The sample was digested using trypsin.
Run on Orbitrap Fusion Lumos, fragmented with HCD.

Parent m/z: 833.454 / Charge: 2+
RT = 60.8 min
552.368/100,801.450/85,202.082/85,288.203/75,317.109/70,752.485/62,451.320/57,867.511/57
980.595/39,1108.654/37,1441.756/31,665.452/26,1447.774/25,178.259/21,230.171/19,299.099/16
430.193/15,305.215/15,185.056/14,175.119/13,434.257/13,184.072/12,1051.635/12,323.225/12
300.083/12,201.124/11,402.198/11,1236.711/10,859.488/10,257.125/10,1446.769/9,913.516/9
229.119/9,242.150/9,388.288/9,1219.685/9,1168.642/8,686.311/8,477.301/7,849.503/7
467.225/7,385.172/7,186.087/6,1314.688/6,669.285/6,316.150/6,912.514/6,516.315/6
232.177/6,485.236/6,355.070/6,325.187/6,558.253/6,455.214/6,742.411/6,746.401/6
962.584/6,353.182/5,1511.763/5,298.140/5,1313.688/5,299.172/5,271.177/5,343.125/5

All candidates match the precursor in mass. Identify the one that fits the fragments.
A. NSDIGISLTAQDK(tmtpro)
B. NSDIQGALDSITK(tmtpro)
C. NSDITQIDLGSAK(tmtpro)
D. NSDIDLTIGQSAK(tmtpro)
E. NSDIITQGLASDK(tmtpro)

NSDIQGALDSITK(tmtpro), labeled B. Matched b and y fragment ions: 5 for A, 14 for B, 5 for C, 5 for D and 5 for E.

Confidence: confident
Annotation: y1 at 451.320; y2 at 552.368; y3 at 665.452; y4 at 752.485; y5 at 867.511; y6 at 980.595; y7 at 1051.635; y8 at 1108.654; y9 at 1236.711; b2 at 202.082; b3 at 317.109; b4 at 430.193; b5 at 558.253; b7 at 686.311; y5-H2O at 849.503; y6-H2O at 962.584; y9-NH3 at 1219.685; b2-H2O at 184.072; b2-NH3 at 185.056; b3-H2O at 299.099; b3-NH3 at 300.083; b7-NH3 at 669.285; a4 at 402.198; internal QG at 186.087; internal SI at 201.124; internal DI at 229.119; internal IQ at 242.150; internal QGA at 257.125; internal SDI-H2O at 298.140; internal IQG at 299.172; internal SDI at 316.150; whole tag at 305.215